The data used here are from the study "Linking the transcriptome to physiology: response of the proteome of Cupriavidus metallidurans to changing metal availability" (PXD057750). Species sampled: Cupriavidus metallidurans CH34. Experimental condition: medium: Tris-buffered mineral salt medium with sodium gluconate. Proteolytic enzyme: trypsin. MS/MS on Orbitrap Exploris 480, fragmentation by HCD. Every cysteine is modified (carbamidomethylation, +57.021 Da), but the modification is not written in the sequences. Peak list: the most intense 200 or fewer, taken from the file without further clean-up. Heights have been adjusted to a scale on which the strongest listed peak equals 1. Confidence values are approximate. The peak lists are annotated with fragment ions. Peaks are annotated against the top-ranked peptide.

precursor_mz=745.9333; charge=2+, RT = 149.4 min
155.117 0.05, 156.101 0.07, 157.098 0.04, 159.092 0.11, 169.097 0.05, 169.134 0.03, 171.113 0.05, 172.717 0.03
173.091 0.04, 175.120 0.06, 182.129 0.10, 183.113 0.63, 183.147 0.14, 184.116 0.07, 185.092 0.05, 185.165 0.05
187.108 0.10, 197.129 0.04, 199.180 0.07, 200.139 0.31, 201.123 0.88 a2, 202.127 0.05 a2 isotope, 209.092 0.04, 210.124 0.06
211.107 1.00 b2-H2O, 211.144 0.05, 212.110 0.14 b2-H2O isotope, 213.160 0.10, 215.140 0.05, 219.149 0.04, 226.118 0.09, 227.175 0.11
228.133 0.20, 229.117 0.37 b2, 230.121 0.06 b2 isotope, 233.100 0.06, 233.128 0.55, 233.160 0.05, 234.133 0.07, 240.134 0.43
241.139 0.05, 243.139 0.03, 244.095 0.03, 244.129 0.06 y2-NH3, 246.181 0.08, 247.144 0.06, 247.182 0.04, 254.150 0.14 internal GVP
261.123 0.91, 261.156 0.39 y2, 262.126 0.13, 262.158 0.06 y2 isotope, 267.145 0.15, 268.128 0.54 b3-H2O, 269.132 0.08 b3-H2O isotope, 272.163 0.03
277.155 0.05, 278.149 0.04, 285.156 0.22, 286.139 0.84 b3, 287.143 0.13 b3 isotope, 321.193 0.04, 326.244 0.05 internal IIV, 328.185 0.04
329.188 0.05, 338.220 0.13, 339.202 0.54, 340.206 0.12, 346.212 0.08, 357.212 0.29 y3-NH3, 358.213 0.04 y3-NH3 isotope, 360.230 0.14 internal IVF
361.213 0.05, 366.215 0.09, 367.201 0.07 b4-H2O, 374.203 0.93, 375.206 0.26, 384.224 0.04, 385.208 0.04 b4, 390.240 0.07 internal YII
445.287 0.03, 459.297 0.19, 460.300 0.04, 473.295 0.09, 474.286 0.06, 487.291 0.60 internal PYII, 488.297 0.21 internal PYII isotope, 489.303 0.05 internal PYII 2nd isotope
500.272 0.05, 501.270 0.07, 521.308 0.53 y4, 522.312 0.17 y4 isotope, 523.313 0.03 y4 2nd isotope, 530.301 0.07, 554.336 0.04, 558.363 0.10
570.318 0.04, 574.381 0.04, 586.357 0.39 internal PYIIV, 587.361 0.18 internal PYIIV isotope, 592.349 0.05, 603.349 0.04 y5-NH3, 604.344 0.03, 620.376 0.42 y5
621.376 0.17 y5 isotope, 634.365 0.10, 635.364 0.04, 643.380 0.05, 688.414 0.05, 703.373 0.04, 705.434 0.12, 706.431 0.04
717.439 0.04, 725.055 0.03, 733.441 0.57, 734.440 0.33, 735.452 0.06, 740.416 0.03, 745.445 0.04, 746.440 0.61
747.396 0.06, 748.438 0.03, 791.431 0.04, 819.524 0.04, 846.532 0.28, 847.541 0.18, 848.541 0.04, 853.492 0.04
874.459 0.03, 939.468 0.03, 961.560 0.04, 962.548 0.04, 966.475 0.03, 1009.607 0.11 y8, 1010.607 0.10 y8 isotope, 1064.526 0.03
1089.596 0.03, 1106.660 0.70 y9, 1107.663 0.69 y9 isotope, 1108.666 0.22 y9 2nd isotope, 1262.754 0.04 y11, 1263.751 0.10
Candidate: Q[Deamidated]VGVPYIIVFLNK
Reliability: 0.95
PTMs: deamidation on Q1; Explained intensity: 45%; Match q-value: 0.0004; Source protein: Elongation factor Tu (tuf1, Q1LI13); Observed mass: 1489.852 Da; Stretches of unproven order: Q1-V2, Y6-I8, F10-L11, N12-K13